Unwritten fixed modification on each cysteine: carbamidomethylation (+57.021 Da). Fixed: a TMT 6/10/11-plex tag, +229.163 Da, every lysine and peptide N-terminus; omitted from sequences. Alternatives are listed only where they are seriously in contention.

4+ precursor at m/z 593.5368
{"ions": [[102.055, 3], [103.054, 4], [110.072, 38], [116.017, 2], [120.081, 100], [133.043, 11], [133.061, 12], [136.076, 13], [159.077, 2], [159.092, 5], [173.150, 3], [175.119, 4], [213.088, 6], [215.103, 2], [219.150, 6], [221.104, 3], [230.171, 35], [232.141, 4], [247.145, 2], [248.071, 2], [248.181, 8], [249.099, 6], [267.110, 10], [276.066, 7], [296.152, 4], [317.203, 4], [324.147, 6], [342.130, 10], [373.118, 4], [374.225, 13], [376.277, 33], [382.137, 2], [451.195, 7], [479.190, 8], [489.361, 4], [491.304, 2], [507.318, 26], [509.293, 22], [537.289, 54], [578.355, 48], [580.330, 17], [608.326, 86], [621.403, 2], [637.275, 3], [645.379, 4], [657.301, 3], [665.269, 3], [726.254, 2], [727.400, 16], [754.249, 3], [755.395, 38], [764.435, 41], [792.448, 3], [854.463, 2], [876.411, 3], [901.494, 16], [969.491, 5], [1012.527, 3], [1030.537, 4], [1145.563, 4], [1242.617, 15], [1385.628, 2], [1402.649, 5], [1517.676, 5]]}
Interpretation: SGYAFVDCPDEHWAMK
ID confidence: 0.99
Alternative assignments: n/a
Calculated monoisotopic mass: 2370.1179 Da; Matched intensity: 91%; Bonds covered: 15 of 15; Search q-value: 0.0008; Source protein: Insulin-like growth factor 2 mRNA-binding protein 1 (IGF2BP1, Q9NZI8); Residues: 37-52; Measured neutral mass: 2370.118 Da; Order taken from the database: none
Peak assignments: imm(E) at 102.055, imm(H) at 110.072, imm(F) at 120.081, imm(C(cam)) at 133.043, imm(Y) at 136.076, imm(W) at 159.092, internal PD at 213.088, internal VD at 215.103, internal FV-CO at 219.150, tag ion at 230.171, internal FV at 247.145, internal DC-CO at 248.071, internal EH-H2O at 249.099, internal EH at 267.110, internal DC at 276.066, internal HW-CO at 296.152, b1 at 317.203, internal HW at 324.147, internal PDE at 342.130, internal DCP at 373.118, b2 at 374.225, y1 at 376.277, internal DEH at 382.137, internal PDEH at 479.190, y2 at 507.318, a3 at 509.293, b3 at 537.289, y3 at 578.355, a4 at 580.330, b4 at 608.326, internal PDEHW at 665.269, a5 at 727.400, b5 at 755.395, y4 at 764.435, b6 at 854.463, y5 at 901.494, b7 at 969.491, y6-H2O at 1012.527, y6 at 1030.537, y7 at 1145.563, y8 at 1242.617, y9-NH3 at 1385.628, y9 at 1402.649, y10 at 1517.676

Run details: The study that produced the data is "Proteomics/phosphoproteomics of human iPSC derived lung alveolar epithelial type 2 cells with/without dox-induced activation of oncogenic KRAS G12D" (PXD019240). Species of origin: Homo sapiens. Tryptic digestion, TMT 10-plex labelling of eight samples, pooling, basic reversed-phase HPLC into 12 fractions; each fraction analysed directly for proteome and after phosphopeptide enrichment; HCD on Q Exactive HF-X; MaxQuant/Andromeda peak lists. Sample details: strain: iPSC line with NKX2-1 GFP and SFTPC tdTomato reporters; material: iPSC-derived alveolar epithelial type 2 cells; genotype: doxycycline-inducible KRAS G12D in AAVS1; extract: whole proteome; tmt mix: doxycycline vs vehicle. Cleavage enzyme: trypsin. For these measurements the instrument was Q Exactive HF-X. These are deconvoluted peaks, so an ion of higher charge, the precursor included, can appear at its 1+ m/z.